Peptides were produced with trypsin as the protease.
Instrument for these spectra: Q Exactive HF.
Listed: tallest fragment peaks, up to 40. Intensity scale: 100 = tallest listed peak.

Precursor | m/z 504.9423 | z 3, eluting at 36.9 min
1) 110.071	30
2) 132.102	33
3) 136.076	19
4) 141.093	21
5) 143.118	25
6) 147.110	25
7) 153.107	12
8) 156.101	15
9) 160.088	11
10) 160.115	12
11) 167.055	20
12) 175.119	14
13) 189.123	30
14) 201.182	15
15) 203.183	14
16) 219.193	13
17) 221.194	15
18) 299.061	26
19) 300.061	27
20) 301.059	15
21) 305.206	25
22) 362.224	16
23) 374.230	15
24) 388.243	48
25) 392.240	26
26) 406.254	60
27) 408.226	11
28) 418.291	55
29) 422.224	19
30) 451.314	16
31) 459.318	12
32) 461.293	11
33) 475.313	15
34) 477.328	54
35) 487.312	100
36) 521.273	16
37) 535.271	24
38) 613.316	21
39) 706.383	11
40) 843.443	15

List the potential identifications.
(itraq8)-AVC(cam)AHPEVGVGL
Assignment confidence: very high, 99%
Close rivals: nothing close

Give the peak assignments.
132.102 = y(1), 189.123 = y(2), 110.071 = immonium H, 535.271 = b(7)^2+, 613.316 = b(9)^2+, 422.224 = b(5)^2+, 475.313 = b(2), 843.443 = b(5), 706.383 = b(4)

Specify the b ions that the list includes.
b2, b4, b5, b7 and b9.